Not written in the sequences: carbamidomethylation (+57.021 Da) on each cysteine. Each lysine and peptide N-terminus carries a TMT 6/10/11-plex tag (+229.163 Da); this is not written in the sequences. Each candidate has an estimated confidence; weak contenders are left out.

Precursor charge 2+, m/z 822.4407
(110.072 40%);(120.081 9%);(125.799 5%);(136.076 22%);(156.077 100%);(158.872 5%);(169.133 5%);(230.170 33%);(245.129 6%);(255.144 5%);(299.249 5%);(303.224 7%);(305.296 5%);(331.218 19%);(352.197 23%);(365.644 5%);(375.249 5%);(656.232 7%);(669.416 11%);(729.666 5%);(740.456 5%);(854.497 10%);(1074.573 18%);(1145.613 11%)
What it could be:
  TPIQAGGYGAFPVH (0.99)
Monoisotopic mass: 1642.8670 Da; Precursor mass error: -0.1 ppm; Explained intensity: 87%; Cleavages seen: 9 of 13; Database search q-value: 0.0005; Taxon: Homo sapiens; Order taken from the database: P2-Q4, Y8-G9
Fragment assignments:
* 156.077 = y1
* 255.144 = y2
* 352.197 = y3
* 331.218 = b1
* 669.416 = b4
* 740.456 = b5
* 854.497 = b7
* 1074.573 = b9
* 1145.613 = b10
* 303.224 = a1
* 245.129 = internal FP
* 110.072 = immonium H
* 120.081 = immonium F
* 136.076 = immonium Y
* 230.170 = cleaved tag

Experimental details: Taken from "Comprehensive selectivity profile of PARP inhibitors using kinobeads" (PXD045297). Sample origin: Homo sapiens. Lysate mix (HEK293, K-562, placenta, HepG2) incubated with kinobeads and inhibitor dose series (30 uM start, 5-fold dilution); TMT labelled, no offline fractionation, Orbitrap LC-MS/MS. Sample details: material: lysate mix of HEK293, K-562, HepG2 cells and placenta; method: kinobeads pull-down, TMT labelled. Protease for the digest: trypsin.